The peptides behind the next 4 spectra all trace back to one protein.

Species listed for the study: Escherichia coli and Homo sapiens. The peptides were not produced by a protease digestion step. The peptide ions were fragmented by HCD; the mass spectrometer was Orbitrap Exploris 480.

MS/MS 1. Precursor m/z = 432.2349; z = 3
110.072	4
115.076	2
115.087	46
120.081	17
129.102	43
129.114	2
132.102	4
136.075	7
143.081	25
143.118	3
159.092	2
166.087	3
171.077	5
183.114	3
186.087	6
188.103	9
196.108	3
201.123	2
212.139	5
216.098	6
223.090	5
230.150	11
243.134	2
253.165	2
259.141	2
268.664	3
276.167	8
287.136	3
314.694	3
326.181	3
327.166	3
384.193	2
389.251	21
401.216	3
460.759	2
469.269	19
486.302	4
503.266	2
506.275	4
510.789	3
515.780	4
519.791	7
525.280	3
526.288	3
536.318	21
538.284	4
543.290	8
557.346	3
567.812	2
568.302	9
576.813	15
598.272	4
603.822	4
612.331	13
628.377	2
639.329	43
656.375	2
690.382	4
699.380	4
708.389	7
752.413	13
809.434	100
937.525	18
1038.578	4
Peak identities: y2 +RT = 276.167 | y3 +I = 389.251 | y4 +F = 536.318 | y4(2+) = 268.664 | y5 +C = 639.329 | y6 +I = 752.413 | y7 +G = 809.434 | y8 +K = 937.525 | y8(2+) = 469.269 | y9 +T = 1038.578 | y9(2+) = 519.791 | y10(2+) +N = 576.813 | y11(2+) +A = 612.331 | b2 +AA = 143.081 | b6 = 543.290 | b7 +I = 656.375 | y2-NH3 = 259.141 | y8-NH3(2+) = 460.759 | y9-H2O(2+) = 510.789 | y10-H2O(2+) = 567.812 | y10-NH3(2+) = 568.302 | y11-NH3(2+) = 603.822 | b6-H2O = 525.280 | a2 = 115.087 | a7 = 628.377 | int. AN = 186.087 | int. NT-CO = 188.103 | int. TK-H2O = 212.139 | int. NT = 216.098 | int. TK = 230.150 | int. ANT = 287.136 | int. NTKG = 401.216 | imm(F) = 120.081 | imm(R) = 129.114
Match: AANTKGICFIRT
Confidence in the match: firm, 99%

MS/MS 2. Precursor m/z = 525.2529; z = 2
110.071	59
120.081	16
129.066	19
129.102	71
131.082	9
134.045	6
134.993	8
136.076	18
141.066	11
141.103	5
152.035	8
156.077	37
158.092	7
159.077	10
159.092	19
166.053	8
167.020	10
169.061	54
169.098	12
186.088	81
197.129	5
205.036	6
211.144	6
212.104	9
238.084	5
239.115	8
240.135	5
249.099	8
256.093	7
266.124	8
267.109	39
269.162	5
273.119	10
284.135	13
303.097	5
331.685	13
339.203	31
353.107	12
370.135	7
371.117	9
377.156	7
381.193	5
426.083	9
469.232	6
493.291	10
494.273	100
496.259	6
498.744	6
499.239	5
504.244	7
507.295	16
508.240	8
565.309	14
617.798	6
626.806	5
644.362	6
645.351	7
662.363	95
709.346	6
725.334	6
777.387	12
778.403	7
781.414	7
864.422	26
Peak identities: y1 +H = 156.077 | y2 +Q = 284.135 | y4 +PL = 494.273 | y5 +A = 565.309 | y6 +P = 662.363 | y6(2+) = 331.685 | y7 +D = 777.387 | y8 +S = 864.422 | b2 +GQ = 186.088 | b3 +S = 273.119 | y2-H2O = 266.124 | y2-NH3 = 267.109 | b2-NH3 = 169.061 | b3-NH3 = 256.093 | b4-H2O = 370.135 | b4-NH3 = 371.117 | a2 = 158.092 | int. PA-CO = 141.103 | int. PA = 169.098 | int. PL = 211.144 | int. PLQ = 339.203 | int. PAPLQ = 507.295 | imm(H) = 110.071
Match: GQSDPAPLQH
Confidence in the match: firm, 99%

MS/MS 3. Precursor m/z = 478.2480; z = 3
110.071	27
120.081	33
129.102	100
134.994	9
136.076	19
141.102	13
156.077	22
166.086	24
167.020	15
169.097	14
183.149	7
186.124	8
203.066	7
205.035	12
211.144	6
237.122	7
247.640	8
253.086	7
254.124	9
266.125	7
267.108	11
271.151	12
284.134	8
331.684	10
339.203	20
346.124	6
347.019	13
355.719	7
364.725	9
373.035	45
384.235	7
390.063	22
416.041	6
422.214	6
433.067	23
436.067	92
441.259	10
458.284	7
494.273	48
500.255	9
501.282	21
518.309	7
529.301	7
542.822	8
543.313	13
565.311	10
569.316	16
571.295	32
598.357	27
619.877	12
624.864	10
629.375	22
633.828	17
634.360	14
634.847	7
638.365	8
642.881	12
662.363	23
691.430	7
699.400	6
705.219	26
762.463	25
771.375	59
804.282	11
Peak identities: y1 +H = 156.077 | y2 +Q = 284.134 | y4 +PL = 494.273 | y4(2+) = 247.640 | y5 +A = 565.311 | y6 +P = 662.363 | y6(2+) = 331.684 | b2 +NR = 271.151 | b3 +L = 384.235 | b4 +G = 441.259 | b5 +Q = 569.316 | b7 +SD = 771.375 | y2-H2O = 266.125 | y2-NH3 = 267.108 | b2-NH3 = 254.124 | int. PLQ = 339.203 | imm(H) = 110.071
Match: NRLGQSDPAPLQH
Confidence in the match: firm, 99%
Probably co-isolated: GRTGQAVAVRAKAF, charge 3, m/z 477.94; its peaks: y1 = 166.086 | y2 = 237.122 | b5 = 500.255 | b6 = 571.295 | y6 = 691.430 | y7 = 762.463

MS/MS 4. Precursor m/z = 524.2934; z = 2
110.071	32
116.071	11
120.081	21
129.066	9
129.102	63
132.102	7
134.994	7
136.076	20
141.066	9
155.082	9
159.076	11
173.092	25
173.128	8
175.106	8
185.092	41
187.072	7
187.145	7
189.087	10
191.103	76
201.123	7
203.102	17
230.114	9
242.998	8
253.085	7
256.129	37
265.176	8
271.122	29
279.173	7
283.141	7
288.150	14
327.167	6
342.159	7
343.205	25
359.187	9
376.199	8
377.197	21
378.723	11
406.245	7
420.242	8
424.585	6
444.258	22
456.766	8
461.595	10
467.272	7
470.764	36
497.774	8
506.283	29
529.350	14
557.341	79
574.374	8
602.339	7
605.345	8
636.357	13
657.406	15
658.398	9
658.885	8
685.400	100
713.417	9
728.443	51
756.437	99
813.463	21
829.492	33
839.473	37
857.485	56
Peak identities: y2 +TA = 191.103 | b4 = 444.258 | b5 +I = 557.341 | b5(2+) = 279.173 | b6 +Q = 685.400 | b6(2+) = 343.205 | b7 +A = 756.437 | b7(2+) = 378.723 | b8 +T = 857.485 | y2-H2O = 173.092 | b8-H2O = 839.473 | b8-H2O(2+) = 420.242 | b9-H2O(2+) = 470.764 | a5 = 529.350 | a6 = 657.406 | a7 = 728.443 | a8 = 829.492 | int. IS-CO = 173.128 | int. TT-CO = 175.106 | int. TT-H2O = 185.092 | int. IS = 201.123 | int. TT = 203.102
Match: RISSIQATTA
Confidence in the match: good, 95%

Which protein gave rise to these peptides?
Transketolase (TKT, P29401, Homo sapiens).

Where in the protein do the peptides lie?
RISSIQATTA (23-32), NRLGQSDPAPLQH (185-197), GQSDPAPLQH (188-197), AANTKGICFIRT (461-472).

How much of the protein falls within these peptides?
6% coverage, from 35 of 623 residues.